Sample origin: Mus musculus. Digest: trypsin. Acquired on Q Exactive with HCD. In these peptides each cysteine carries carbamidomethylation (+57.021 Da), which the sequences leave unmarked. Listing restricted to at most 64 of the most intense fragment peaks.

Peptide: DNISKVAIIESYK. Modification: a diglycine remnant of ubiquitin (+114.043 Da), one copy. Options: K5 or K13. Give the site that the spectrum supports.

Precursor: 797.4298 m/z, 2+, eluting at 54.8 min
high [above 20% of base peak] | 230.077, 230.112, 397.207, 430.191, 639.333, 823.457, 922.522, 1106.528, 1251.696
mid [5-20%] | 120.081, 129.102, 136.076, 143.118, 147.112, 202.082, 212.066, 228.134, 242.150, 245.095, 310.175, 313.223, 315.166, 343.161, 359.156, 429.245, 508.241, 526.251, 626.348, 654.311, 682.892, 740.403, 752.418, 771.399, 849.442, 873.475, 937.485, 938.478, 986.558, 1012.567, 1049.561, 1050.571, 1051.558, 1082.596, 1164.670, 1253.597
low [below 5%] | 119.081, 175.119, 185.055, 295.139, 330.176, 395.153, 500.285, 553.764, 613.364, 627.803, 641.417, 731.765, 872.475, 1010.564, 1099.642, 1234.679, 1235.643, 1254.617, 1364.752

site: K5 | peptide: DNISK[GG]VAIIESYK. Ion(s) y3 at 397.207, y5 at 639.333 and y8 at 922.522: match for K5, no match for K13.

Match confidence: 0.99
Explained peaks: 129.10 [y1-H2O], 136.08 [Imm-Y], 147.11 [y1], 202.08 [a2], 212.07 [b2-H2O], 228.13 [NI internal], 230.08 [b2], 310.18 [y2], 315.17 [a3], 330.18 [SK[GG] internal], 343.16 [b3], 397.21 [y3], 429.25 [SK[GG]V internal], 430.19 [b4], 500.29 [SK[GG]VA internal], 508.24 [y4-H2O], 526.25 [y4], 626.35 [y10^2], 639.33 [y5], 654.31 [b5-H2O], 682.89 [y11^2], 752.42 [y6], 771.40 [b6], 823.46 [y7], 922.52 [y8], 1164.67 [y9], 1234.68 [y10-NH3], 1251.70 [y10]